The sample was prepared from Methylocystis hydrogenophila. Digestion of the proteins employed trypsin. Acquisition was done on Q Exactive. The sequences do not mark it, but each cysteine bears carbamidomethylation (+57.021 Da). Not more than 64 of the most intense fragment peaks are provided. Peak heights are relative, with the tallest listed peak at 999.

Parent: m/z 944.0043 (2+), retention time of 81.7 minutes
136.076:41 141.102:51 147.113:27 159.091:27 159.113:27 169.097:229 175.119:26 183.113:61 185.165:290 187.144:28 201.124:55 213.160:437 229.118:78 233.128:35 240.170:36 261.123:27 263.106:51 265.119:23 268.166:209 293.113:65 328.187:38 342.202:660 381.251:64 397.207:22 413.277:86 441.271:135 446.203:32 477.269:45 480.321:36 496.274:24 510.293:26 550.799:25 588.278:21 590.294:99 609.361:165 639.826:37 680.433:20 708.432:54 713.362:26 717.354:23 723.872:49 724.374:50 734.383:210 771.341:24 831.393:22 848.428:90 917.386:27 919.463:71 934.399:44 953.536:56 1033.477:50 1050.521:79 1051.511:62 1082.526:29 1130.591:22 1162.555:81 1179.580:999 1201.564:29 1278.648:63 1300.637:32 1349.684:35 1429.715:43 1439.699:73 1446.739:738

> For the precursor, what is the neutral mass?
The neutral mass is 1885.994 Da, from (m/z − 1.00728) × 2.

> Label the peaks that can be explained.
{"147.113": "y1", "734.383": "y6", "848.428": "y7", "919.463": "y8", "1082.526": "y9", "1179.580": "y10", "590.294": "y10²⁺", "1278.648": "y11", "639.826": "y11²⁺", "1349.684": "y12", "1446.739": "y13", "723.872": "y13²⁺", "213.160": "b2", "342.202": "b3", "441.271": "b4", "609.361": "b6", "708.432": "b7", "717.354": "y6-NH3", "831.393": "y7-NH3", "1162.555": "y10-NH3", "1429.715": "y13-NH3", "185.165": "a2", "413.277": "a4", "680.433": "a7", "141.102": "int(PA-CO)", "169.097": "int(PA)", "201.124": "int(VE-CO)", "229.118": "int(VE)", "233.128": "int(PY-CO)", "261.123": "int(PY)", "268.166": "int(VPA)", "328.187": "int(VEV)", "397.207": "int(EVPA)", "446.203": "int(PYAN)", "588.278": "int(PNNYV)", "136.076": "immonium Y", "724.374": "y13²⁺ M+1"}

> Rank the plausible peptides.
1. LVEVPAVPYANPNNYVK, probability 99%

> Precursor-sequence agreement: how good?
From the calculated m/z, 944.0042, an error of +0.1 ppm follows.

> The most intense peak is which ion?
Peak m/z 1179.580 -> y10: the last 10 residues (PYANPNNYVK), charge 1+.

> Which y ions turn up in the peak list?
y1, y6, y7, y8, y9, y10, y11, y12 and y13.

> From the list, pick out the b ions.
b2, b3, b4, b6 and b7.